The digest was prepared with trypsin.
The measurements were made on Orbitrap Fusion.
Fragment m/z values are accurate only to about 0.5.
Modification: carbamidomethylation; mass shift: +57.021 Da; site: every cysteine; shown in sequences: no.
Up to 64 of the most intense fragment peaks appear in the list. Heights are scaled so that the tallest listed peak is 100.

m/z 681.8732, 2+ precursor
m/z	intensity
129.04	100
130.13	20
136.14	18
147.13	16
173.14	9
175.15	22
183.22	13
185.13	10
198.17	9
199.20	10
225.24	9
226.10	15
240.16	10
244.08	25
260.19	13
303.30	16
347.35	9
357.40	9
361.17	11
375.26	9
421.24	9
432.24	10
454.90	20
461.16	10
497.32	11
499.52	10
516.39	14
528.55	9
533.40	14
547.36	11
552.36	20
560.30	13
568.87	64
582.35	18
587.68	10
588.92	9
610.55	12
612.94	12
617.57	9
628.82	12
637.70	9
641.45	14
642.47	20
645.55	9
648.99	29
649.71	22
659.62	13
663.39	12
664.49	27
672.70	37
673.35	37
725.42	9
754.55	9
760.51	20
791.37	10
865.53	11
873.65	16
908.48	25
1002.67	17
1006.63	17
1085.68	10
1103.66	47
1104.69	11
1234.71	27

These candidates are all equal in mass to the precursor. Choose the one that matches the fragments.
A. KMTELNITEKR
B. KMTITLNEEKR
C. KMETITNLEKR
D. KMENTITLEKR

Option A: KMTELNITEKR.

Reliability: 0.99
Labelled peaks: y1 (175.15), b2 (260.19), y2 (303.30), b3 (361.17), y3 (432.24), y4-NH3 (516.39), y4 (533.40), y9++ (552.36), precursor-H2O++ (672.70), y6 (760.51), y7 (873.65), y8 (1002.67), y9-H2O (1085.68), y9 (1103.66), y9 13C (1104.69), y10 (1234.71)